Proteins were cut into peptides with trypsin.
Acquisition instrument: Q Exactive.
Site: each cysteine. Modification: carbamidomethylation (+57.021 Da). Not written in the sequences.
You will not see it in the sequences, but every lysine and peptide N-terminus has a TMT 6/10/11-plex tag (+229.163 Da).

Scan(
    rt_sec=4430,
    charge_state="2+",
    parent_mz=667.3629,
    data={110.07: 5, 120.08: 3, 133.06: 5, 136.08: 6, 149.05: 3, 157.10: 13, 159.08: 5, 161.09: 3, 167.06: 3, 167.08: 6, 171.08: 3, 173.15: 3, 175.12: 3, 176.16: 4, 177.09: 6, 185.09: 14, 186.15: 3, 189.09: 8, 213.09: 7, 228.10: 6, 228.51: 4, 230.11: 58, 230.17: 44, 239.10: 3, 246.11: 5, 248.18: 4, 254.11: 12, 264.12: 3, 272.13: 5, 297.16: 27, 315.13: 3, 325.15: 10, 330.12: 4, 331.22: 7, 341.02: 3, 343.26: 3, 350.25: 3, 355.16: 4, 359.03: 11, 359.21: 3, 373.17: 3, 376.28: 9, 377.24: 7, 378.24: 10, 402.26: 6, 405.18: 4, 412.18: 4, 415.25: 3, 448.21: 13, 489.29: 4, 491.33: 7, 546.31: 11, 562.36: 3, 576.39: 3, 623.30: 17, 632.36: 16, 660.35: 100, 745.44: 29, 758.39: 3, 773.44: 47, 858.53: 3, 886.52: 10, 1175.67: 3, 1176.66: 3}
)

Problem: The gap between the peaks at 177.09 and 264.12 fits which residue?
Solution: The distance between the peaks is 87.03, which fits the residue mass of serine (S), 87.03.

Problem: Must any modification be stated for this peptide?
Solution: No.

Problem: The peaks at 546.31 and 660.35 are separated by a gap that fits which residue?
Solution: Taking the difference yields 114.04, in agreement with asparagine (N), residue mass 114.04.

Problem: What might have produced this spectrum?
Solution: TASGNIIPSSTG (99%)

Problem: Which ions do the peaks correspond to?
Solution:
  159.08 y2-H2O
  177.09 y2
  230.17 whole tag
  246.11 y3-H2O
  254.11 int(PSS-H2O)
  264.12 y3
  272.13 int(PSS)
  331.22 b1
  373.17 int(PSST)
  402.26 b2
  448.21 y5
  489.29 b3
  546.31 b4
  632.36 a5
  660.35 b5
  745.44 a6
  773.44 b6
  858.53 a7
  886.52 b7

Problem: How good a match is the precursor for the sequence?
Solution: The theoretical value, m/z 667.3617, yields a relative error of +1.8 ppm.

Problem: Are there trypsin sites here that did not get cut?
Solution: Zero missed sites.